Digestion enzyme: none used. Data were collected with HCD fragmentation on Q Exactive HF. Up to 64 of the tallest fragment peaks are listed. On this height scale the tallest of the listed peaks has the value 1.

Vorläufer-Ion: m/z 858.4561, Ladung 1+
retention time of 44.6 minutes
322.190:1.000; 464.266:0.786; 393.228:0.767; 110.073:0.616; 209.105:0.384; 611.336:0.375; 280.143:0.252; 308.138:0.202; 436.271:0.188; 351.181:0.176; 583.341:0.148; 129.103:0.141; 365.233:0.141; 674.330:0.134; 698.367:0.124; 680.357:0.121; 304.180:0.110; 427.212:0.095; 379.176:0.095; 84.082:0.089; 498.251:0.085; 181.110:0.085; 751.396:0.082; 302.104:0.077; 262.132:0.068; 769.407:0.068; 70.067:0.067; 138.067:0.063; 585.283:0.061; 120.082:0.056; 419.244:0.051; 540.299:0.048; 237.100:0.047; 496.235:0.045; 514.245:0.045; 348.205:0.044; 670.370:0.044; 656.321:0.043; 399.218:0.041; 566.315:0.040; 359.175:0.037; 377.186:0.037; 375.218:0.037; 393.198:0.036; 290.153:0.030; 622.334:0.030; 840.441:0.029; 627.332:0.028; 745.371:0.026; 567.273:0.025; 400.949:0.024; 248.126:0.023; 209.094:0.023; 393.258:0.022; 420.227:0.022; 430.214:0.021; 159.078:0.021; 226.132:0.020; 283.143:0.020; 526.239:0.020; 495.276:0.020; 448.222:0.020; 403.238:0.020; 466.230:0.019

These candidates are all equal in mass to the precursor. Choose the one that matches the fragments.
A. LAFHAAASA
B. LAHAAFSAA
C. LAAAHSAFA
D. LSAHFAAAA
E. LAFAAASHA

Answer: B

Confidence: firm
Peak labels: imm(H) = 110.073, imm(F) = 120.082, int SA = 159.078, int AH-CO = 181.110, int AH = 209.105, y3 = 248.126, int AHA = 280.143, int AAF = 290.153, b3 = 322.190, int AHAA = 351.181, a4 = 365.233, b4-H2O = 375.218, y4-H2O = 377.186, b4 = 393.228, int HAAF = 427.212, a5 = 436.271, y5-H2O = 448.222, b5 = 464.266, y5 = 466.230, a6 = 583.341, b6 = 611.336, y7-H2O = 656.321, a7 = 670.370, y7 = 674.330, b7-H2O = 680.357, b7 = 698.367, y8 = 745.371, b8-H2O = 751.396, b8 = 769.407, prec-H2O = 840.441